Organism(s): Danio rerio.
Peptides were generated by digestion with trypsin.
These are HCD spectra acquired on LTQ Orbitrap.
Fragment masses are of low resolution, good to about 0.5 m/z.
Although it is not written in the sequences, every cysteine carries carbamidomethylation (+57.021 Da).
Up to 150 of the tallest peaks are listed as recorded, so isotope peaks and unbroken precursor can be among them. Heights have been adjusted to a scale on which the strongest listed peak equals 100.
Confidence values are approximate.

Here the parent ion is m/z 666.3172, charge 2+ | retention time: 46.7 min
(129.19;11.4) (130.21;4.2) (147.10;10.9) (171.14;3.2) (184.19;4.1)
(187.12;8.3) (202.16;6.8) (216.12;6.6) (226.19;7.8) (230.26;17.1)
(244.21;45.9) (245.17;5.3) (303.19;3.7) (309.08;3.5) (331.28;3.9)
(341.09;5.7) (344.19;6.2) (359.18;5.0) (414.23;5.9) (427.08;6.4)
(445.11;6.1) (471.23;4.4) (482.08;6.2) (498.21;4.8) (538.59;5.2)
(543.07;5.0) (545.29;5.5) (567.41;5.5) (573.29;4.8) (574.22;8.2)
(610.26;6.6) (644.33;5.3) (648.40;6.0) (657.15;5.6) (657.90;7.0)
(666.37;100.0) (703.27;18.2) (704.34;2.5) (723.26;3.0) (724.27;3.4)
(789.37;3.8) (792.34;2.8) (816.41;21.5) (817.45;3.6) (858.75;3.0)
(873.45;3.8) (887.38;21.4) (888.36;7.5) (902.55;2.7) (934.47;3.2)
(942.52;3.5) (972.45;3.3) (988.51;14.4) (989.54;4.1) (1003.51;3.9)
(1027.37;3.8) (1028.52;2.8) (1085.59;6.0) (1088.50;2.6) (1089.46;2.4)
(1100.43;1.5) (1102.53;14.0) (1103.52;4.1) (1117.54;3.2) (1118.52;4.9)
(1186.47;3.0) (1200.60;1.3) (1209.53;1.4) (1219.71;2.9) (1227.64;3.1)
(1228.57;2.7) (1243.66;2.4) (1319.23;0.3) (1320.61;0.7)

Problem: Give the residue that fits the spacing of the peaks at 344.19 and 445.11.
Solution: The match is threonine (T): gap 100.92, residue mass 101.05.

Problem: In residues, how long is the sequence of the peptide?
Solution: 12 residues.

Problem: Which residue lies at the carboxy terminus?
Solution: Residue: lysine (K).

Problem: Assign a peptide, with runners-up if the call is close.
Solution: NDNTALECGIPK
Est. probability: 99%

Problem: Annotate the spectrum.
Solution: y1 (147.10); a2 (202.16); y2-H2O (226.19); y2 (244.21); b3 (344.19); y4 (414.23); b4-H2O (427.08); b4 (445.11); b5-H2O (498.21); y5 (574.22); parent-H2O(2+) (657.15); y6 (703.27); y6+i (704.34); y7 (816.41); y7+i (817.45); y8 (887.38); y8+i (888.36); y9 (988.51); y9+i (989.54); y10-NH3 (1085.59); b10 (1088.50); y10 (1102.53); y10+i (1103.52); y11-NH3 (1200.60)

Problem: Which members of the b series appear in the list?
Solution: b3, b4 and b10.

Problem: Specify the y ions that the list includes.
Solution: y1, y2, y4, y5, y6, y7, y8, y9 and y10.

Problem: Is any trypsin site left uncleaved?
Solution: None.